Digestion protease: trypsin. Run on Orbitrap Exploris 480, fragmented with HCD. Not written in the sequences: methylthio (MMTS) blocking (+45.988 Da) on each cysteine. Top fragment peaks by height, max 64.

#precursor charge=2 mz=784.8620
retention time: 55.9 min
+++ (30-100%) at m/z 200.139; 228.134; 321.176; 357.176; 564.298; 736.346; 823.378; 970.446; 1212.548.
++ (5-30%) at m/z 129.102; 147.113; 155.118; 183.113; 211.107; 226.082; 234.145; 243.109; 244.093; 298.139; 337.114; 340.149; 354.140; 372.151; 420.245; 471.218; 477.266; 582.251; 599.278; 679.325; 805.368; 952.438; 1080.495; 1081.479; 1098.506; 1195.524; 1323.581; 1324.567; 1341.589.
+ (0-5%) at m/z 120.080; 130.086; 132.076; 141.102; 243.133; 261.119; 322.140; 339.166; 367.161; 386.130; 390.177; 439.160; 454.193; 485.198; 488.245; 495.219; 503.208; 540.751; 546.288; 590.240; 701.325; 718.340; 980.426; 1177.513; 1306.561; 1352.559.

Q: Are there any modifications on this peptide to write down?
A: The answer is no.

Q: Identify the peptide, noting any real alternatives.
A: NLENQFSGDSGVSSK
Confidence: 99%

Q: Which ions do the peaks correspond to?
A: 147.113 = y1; 234.145 = y2; 321.176 = y3; 420.245 = y4; 477.266 = y5; 564.298 = y6; 679.325 = y7; 736.346 = y8; 823.378 = y9; 970.446 = y10; 1098.506 = y11; 1212.548 = y12; 1341.589 = y13; 228.134 = b2; 357.176 = b3; 471.218 = b4; 599.278 = b5; 129.102 = y1-H2O; 130.086 = y1-NH3; 546.288 = y6-H2O; 718.340 = y8-H2O; 805.368 = y9-H2O; 952.438 = y10-H2O; 1080.495 = y11-H2O; 1081.479 = y11-NH3; 540.751 = y11-H2O^2; 1195.524 = y12-NH3; 1323.581 = y13-H2O; 1324.567 = y13-NH3; 211.107 = b2-NH3; 339.166 = b3-H2O; 340.149 = b3-NH3; 454.193 = b4-NH3; 582.251 = b5-NH3; 200.139 = a2; 226.082 = int(EN-H2O); 243.109 = int(NQ); 243.133 = int(LE); 244.093 = int(EN); 354.140 = int(ENQ-H2O); 372.151 = int(ENQ); 390.177 = int(NQF); 120.080 = F immonium

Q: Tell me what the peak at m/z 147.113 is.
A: mz=147.113; ion=y1; description=the last residue (K), charge 1+

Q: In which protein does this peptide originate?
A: Uncharacterized protein (Mp_4g15120, A0AAF6BA33), residues 274 to 288 (not unique: other genes encoding it, 1).